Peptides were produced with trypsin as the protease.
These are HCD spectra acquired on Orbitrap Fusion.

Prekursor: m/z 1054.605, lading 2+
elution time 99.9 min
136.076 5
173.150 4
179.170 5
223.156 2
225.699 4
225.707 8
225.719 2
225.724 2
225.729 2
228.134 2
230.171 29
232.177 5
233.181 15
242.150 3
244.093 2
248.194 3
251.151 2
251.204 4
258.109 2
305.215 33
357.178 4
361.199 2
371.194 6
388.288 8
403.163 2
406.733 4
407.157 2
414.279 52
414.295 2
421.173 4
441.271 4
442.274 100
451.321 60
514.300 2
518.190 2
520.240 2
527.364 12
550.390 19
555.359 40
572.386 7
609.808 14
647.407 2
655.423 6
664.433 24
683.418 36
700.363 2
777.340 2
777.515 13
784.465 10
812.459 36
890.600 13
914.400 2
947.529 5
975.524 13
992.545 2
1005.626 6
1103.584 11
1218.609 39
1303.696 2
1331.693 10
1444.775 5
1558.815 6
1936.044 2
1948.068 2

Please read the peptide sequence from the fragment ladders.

Precursor m/z 1054.605 at 2+ works out to 2107.195 Da neutral mass.

y series | from C-terminus | start H2O + H+ (19.018):
y1 451.321: +432.303 = K(+304.21)
y2 550.390: +99.069 = V
y3 664.433: +114.043 = N
y4 777.515: +113.082 = L/I
y5 890.600: +113.085 = L/I
y6 1005.626: +115.026 = D
Whole peptide (MH+) minus the last y ion: 1102.58 = a stretch of undetermined residues

Take a proton (1.007) as the start and read the b series from the N-terminus:
b1 442.274: +441.267 = H with the terminal +304.21
b2 555.359: +113.085 = L/I
b3 683.418: +128.059 = Q
b4 812.459: +129.041 = E
b5 975.524: +163.065 = Y
b6 1103.584: +128.060 = Q
b7 1218.609: +115.025 = D
b8 1331.693: +113.084 = L/I
b9 1444.775: +113.082 = L/I
b10 1558.815: +114.040 = N
Taking water and the last b ion from MH+ leaves 531.38 = tentatively K(+304.21) + V, order unknown

For the matched peptide, (+304.21)-HLQEYQDLLNVK(+304.21), the calculated mass is 2107.192 Da. The masses do not tell L from I, so that choice is not read from the ladders.

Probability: 99%
Assigned peaks: 442.274 (b_1+) | 451.321 (y_1+) | 414.279 (a_1+) | 555.359 (b_2+) | 1218.609 (b_7+) | 812.459 (b_4+) | 683.418 (b_3+) | 305.215 (tag ion) | 664.433 (y_3+) | 550.390 (y_2+) | 609.808 (b_7++) | 777.515 (y_4+) | 890.600 (y_5+) | 975.524 (b_5+) | 527.364 (a_2+) | 1103.584 (b_6+) | 1331.693 (b_8+) | 784.465 (a_4+) | 655.423 (a_3+) | 1005.626 (y_6+) | 1558.815 (b_10+) | 371.194 (internal-LQE) | 947.529 (a_5+) | 136.076 (imm Y) | 1444.775 (b_9+) | 421.173 (internal-QEY) | 357.178 (internal-QDL) | 242.150 (internal-LQ) | 407.157 (internal-YQD) | 244.093 (internal-QD) | 1303.696 (a_8+) | 258.109 (internal-QE) | 228.134 (internal-LN) | 403.163 (internal-QEY-H2O) | 520.240 (internal-YQDL) | 647.407 (y_3-NH3+)